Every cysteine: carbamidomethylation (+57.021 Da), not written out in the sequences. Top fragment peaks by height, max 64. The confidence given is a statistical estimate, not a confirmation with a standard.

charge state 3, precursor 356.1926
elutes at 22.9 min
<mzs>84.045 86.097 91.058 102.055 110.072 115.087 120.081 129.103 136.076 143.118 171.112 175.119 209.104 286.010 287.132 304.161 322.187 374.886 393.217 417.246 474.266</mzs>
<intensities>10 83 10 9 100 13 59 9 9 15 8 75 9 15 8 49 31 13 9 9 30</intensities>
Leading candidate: ALHAEAGLER
Certainty: 0.99
PTMs: none
Explained intensity: 76%
Bonds covered: 5 of 9
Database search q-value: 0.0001
Matched peaks: imm(E-H2O) at 84.045; imm(L/I) at 86.097; imm(E) at 102.055; imm(H) at 110.072; int(GL-CO) at 143.118; int(GL) at 171.112; y1 at 175.119; int(HA) at 209.104; y2-NH3 at 287.132; y2 at 304.161; b3 at 322.187; y3 at 417.246; y4 at 474.266

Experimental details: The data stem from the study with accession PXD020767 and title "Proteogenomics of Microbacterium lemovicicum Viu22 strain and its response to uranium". Organism(s): Microbacterium sp. LEw-1055. Sample conditions: strain: Viu22. The proteins underwent trypsin digestion. Instrument | Q Exactive HF.